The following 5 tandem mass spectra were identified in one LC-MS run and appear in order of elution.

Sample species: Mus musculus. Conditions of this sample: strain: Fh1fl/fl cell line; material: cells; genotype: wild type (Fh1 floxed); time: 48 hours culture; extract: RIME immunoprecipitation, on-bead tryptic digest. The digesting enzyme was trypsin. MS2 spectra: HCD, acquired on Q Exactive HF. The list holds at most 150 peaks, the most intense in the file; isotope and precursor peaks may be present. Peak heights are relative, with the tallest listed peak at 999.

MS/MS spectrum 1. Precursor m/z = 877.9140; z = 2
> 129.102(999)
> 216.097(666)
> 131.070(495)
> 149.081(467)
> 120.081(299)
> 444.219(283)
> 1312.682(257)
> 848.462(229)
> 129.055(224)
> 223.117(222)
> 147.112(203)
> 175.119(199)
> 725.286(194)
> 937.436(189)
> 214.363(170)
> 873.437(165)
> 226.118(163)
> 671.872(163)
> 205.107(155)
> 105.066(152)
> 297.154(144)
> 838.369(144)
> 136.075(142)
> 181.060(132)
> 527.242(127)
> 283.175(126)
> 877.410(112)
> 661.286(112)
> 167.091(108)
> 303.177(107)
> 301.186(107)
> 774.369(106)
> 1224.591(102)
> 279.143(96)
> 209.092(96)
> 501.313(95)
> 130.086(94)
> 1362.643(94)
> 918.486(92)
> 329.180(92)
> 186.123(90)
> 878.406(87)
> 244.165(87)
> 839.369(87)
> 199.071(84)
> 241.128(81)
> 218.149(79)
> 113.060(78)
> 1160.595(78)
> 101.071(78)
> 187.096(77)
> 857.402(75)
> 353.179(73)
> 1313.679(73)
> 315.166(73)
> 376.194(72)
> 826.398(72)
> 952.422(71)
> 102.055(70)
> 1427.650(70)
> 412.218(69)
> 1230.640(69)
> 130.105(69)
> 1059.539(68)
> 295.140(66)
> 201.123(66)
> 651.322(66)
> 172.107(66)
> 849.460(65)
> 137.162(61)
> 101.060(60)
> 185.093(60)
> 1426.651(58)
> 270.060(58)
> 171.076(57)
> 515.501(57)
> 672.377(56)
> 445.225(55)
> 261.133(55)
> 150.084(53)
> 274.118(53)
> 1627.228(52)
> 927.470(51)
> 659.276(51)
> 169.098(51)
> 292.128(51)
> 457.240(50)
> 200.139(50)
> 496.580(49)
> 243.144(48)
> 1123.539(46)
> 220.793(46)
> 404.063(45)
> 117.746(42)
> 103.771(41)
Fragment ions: 175.119 -> y1, 376.194 -> y3, 725.286 -> y6, 838.369 -> y7, 937.436 -> y8, 1123.539 -> y10, 1224.591 -> y11, 1426.651 -> y13, 216.097 -> b2, 329.180 -> b3, 661.286 -> y6-CH4SO, 774.369 -> y7-CH4SO, 873.437 -> y8-CH4SO, 1059.539 -> y10-CH4SO, 1160.595 -> y11-CH4SO, 1362.643 -> y13-CH4SO, 199.071 -> b2-NH3, 301.186 -> a3, 101.071 -> Imm-Q, 839.369 -> y7 iso1, 1427.650 -> y13 iso1
Shortlist:
1. SQISDTSVVLSM[Oxidation]DNSR 0.99
Elemental formula: C69H119N21O30S; Share of listed intensity explained: 24%; Residues the ladder does not order: S1-Q2, S4-D5, S7-V8, S11-D13, N14-S15

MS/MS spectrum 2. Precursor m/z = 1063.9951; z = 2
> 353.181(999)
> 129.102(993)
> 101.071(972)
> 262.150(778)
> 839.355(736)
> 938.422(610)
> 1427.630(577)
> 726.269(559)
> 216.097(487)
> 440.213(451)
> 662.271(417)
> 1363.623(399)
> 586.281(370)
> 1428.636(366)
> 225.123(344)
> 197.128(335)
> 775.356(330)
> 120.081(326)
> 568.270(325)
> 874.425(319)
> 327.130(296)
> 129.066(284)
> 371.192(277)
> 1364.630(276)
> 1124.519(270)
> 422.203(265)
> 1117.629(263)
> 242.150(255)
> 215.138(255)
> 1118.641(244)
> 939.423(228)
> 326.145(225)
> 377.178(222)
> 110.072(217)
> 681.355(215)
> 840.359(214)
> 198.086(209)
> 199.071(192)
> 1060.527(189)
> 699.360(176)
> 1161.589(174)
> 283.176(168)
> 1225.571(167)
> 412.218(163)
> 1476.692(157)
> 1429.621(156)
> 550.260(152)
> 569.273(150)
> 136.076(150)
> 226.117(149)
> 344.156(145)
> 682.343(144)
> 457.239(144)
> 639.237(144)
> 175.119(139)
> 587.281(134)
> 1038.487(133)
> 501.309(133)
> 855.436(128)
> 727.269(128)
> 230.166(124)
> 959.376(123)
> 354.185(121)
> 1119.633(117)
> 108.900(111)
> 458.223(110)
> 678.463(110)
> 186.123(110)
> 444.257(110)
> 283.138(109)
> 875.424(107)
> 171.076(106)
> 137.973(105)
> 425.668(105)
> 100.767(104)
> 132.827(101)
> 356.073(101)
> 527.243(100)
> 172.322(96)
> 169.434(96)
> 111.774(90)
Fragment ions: 175.119 -> y1, 262.150 -> y2, 377.178 -> y3, 639.237 -> y5, 726.269 -> y6, 839.355 -> y7, 938.422 -> y8, 1124.519 -> y10, 1225.571 -> y11, 1427.630 -> y13, 371.192 -> b3, 458.223 -> b4, 586.281 -> b5, 699.360 -> b6, 662.271 -> y6-CH4SO, 775.356 -> y7-CH4SO, 874.425 -> y8-CH4SO, 1060.527 -> y10-CH4SO, 1363.623 -> y13-CH4SO, 225.123 -> b2-H2O, 353.181 -> b3-H2O, 440.213 -> b4-H2O, 568.270 -> b5-H2O, 681.355 -> b6-H2O, 682.343 -> b6-NH3, 215.138 -> a2, 198.086 -> internal QS-H2O, 216.097 -> internal QS, 242.150 -> internal LQ, 326.145 -> internal QSQ-H2O, 344.156 -> internal QSQ, 457.239 -> internal LQSQ, 101.071 -> Imm-Q, 354.185 -> b3-H2O iso1, 569.273 -> b5-H2O iso1, 587.281 -> b5 iso1, 727.269 -> y6 iso1, 840.359 -> y7 iso1, 875.424 -> y8-CH4SO iso1, 939.423 -> y8 iso1, 1364.630 -> y13-CH4SO iso1, 1428.636 -> y13 iso1
Shortlist:
1. ELQSQISDTSVVLSM[Oxidation]DN[Deamidated]SR isolated at M+1 0.90
Elemental formula: C85H144N24O37S; Share of listed intensity explained: 66%; Residues the ladder does not order: E1-Q3, S7-D8, S10-V11, M15-D16

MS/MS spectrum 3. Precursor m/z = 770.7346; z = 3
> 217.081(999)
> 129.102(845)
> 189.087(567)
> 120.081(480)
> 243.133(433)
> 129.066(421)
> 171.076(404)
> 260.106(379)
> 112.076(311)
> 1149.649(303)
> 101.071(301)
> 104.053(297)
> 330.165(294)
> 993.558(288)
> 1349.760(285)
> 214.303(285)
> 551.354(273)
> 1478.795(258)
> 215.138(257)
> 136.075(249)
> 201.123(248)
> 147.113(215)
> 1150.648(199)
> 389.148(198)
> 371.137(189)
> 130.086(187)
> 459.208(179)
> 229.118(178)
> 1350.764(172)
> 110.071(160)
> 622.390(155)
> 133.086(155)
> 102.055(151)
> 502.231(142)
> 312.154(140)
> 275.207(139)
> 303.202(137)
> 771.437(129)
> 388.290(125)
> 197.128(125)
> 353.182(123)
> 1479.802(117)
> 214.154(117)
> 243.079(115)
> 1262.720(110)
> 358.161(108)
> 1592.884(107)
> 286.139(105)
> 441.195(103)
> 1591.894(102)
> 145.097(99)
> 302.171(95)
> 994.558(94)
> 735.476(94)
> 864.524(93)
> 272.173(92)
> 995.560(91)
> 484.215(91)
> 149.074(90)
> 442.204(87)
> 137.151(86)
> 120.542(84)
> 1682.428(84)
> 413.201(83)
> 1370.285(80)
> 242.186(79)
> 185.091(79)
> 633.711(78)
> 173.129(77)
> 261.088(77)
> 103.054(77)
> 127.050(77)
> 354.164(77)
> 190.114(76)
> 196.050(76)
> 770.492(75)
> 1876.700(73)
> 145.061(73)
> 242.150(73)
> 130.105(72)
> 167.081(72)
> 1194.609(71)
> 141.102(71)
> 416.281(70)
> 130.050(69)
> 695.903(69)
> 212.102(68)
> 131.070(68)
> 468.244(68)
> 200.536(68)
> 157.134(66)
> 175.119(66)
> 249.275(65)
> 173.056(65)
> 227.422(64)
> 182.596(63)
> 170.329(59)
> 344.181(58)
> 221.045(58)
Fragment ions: 147.113 -> y1, 275.207 -> y2, 388.290 -> y3, 551.354 -> y4, 622.390 -> y5, 735.476 -> y6, 864.524 -> y7, 993.558 -> y8, 217.081 -> b2, 330.165 -> b3, 459.208 -> b4, 129.102 -> y1-H2O, 130.086 -> y1-NH3, 312.154 -> b3-H2O, 441.195 -> b4-H2O, 189.087 -> a2, 302.171 -> a3, 358.161 -> internal DLE, 371.137 -> internal EMQ-H2O, 389.148 -> internal EMQ, 502.231 -> internal LEMQ, 101.071 -> Imm-Q, 102.055 -> Imm-E, 104.053 -> Imm-M, 136.075 -> Imm-Y, 130.105 -> y1-H2O iso1, 994.558 -> y8 iso1, 995.560 -> y8 iso2
Shortlist:
1. TDLEMQIEQLNEELAYLKK isolated at M+2 0.95
Elemental formula: C101H166N24O35S; Share of listed intensity explained: 42%; Protein: Keratin, type I cytoskeletal 15 (Krt15, Q61414); Residues the ladder does not order: T1-D2, M5-N11

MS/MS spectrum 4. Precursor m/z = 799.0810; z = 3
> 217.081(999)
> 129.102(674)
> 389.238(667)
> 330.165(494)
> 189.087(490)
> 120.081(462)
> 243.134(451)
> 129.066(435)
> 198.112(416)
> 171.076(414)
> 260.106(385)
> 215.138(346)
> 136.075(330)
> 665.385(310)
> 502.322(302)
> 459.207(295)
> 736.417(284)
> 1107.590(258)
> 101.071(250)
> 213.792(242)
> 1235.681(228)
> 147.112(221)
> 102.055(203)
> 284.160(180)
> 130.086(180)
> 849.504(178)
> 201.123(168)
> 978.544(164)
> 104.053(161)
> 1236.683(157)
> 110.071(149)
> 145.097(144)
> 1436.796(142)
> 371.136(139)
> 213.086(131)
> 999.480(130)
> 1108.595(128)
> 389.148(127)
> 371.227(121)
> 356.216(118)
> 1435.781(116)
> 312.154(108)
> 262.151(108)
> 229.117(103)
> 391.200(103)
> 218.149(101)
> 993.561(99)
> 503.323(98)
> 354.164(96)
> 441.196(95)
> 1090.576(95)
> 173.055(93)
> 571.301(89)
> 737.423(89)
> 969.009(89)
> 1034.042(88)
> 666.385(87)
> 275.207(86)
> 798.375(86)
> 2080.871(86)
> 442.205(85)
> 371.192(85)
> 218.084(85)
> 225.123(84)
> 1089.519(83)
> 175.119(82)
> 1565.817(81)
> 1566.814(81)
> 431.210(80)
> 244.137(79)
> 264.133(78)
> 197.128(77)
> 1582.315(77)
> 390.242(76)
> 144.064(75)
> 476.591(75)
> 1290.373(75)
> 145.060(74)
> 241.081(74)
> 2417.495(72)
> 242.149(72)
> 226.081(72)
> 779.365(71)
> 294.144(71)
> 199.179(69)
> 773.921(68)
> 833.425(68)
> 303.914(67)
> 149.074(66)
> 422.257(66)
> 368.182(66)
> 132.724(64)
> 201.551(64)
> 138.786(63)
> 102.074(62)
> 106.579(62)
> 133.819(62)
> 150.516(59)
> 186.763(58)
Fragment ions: 147.112 -> y1, 389.238 -> y2, 502.322 -> y3, 665.385 -> y4, 736.417 -> y5, 849.504 -> y6, 978.544 -> y7, 1107.590 -> y8, 1235.681 -> y9, 969.009 -> y15++, 217.081 -> b2, 330.165 -> b3, 459.207 -> b4, 129.102 -> y1-H2O, 130.086 -> y1-NH3, 371.227 -> y2-H2O, 773.921 -> y12-H2O++, 312.154 -> b3-H2O, 441.196 -> b4-H2O, 189.087 -> a2, 431.210 -> a4, 371.136 -> internal EMQ-H2O, 371.192 -> internal QIE, 389.148 -> internal EMQ, 101.071 -> Imm-Q, 102.055 -> Imm-E, 104.053 -> Imm-M, 136.075 -> Imm-Y, 102.074 -> Imm-Q iso1, 218.084 -> b2 iso1, 390.242 -> y2 iso1, 503.323 -> y3 iso1, 666.385 -> y4 iso1, 737.423 -> y5 iso1, 1108.595 -> y8 iso1, 1236.683 -> y9 iso1
Shortlist:
1. TDLEMQIESLKEELAYLK[Glutaryl]K 0.90
Elemental formula: C106H175N23O37S; Share of listed intensity explained: 51%; Protein: Keratin, type I cytoskeletal 19 (Krt19, P19001); Residues the ladder does not order: T1-D2, M5-L10

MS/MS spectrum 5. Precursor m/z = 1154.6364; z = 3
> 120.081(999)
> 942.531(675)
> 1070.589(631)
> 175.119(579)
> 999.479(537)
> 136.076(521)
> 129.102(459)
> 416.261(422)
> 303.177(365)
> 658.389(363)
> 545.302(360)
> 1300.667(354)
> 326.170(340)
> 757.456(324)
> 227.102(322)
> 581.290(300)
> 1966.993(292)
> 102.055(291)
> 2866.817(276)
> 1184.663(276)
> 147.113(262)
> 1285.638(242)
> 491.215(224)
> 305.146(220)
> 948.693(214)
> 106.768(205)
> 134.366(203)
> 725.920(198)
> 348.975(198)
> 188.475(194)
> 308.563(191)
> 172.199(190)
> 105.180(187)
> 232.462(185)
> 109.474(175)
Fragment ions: 175.119 -> y1, 303.177 -> y2, 416.261 -> y3, 545.302 -> y4, 658.389 -> y5, 757.456 -> y6, 942.531 -> y8, 1070.589 -> y9, 1300.667 -> b11, 326.170 -> internal PEV, 581.290 -> internal PASPEV, 102.055 -> Imm-E, 136.076 -> Imm-Y
Shortlist:
1. TPELLENLYNLPASPEVVVAQLQGQVLELQR isolated at M+1 0.85
2. something else 0.15
Elemental formula: C155H254N40O49; Share of listed intensity explained: 47%; Protein: CDK5 regulatory subunit-associated protein 2 (Cdk5rap2, Q8K389); Residues the ladder does not order: T1-L11, P12-L22, G24-Q25